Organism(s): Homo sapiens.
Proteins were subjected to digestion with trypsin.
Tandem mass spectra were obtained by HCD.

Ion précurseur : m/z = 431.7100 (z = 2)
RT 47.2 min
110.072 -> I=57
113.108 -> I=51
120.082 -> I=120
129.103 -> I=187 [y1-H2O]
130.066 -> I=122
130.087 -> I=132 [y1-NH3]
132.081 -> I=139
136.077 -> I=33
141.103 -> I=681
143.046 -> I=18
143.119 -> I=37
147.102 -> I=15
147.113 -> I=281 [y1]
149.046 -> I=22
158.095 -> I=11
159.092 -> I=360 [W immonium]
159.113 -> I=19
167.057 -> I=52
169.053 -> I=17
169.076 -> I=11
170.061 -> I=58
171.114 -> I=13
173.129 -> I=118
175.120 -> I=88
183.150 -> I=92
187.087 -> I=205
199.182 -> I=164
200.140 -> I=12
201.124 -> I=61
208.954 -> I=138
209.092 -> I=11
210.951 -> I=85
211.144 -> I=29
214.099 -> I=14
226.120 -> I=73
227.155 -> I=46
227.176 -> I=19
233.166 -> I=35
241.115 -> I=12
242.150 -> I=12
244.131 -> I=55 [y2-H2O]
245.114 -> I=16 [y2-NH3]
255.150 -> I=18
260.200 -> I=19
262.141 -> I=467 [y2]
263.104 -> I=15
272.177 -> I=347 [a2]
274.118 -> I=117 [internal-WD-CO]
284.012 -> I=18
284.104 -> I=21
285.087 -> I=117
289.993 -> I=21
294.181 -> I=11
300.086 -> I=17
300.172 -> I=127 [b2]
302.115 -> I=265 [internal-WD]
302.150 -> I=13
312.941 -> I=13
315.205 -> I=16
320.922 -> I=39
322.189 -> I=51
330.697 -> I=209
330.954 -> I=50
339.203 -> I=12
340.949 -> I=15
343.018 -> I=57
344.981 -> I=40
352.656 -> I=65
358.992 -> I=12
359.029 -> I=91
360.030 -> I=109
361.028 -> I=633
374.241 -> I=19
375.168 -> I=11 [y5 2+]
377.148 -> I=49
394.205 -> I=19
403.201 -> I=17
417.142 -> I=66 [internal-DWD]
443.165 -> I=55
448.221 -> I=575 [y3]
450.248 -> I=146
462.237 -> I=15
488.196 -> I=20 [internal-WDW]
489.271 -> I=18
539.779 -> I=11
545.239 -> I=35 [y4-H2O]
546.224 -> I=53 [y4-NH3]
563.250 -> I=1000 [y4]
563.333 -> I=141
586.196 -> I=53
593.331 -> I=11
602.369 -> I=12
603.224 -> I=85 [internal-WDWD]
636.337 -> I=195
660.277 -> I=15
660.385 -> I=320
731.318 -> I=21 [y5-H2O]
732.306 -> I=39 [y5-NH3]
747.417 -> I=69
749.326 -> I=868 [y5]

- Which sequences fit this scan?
    LWDWDK (99%)

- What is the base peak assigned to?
  m/z 563.250 is y4: the last 4 residues (DWDK), charge 1+.

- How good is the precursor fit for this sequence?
  The error is +3.9 ppm relative to the theoretical m/z of 431.7083.

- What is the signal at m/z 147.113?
  The peak at m/z 147.113 is assigned to y1, which represents the last residue (K), charge 1+.

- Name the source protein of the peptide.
  Coatomer subunit beta' (COPB2, P35606), residues 125 to 130.